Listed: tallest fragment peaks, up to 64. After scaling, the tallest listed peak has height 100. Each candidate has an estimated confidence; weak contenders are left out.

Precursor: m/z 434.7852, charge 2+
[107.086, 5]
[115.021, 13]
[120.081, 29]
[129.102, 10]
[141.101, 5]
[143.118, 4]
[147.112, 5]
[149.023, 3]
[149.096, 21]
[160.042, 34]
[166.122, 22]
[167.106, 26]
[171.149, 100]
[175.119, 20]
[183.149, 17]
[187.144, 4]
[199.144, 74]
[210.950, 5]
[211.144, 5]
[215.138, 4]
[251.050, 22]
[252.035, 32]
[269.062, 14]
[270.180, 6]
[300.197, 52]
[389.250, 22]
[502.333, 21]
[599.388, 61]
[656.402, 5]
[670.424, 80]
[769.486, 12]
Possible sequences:
1. VVAPITLR (99%)
Modifications: none; Precursor mass error: +1.9 ppm; Bond coverage: 6 of 7
Peak identities:
  175.119 y1
  389.250 y3
  502.333 y4
  599.388 y5
  300.197 y5(2+)
  670.424 y6
  769.486 y7
  199.144 b2
  270.180 b3
  171.149 a2
  183.149 internal-PI-CO
  187.144 internal-IT-CO
  211.144 internal-PI
  215.138 internal-IT

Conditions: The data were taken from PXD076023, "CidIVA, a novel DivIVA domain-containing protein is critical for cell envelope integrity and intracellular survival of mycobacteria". Sample conditions: organism: Mycobacterium smegmatis; material: cell lysate immunoprecipitate; treatment: anti-FLAG pull-down; time: 12 h growth. Enzyme used for proteolysis: trypsin. The measurements used orbitrap as the mass spectrometer and HCD for fragmentation.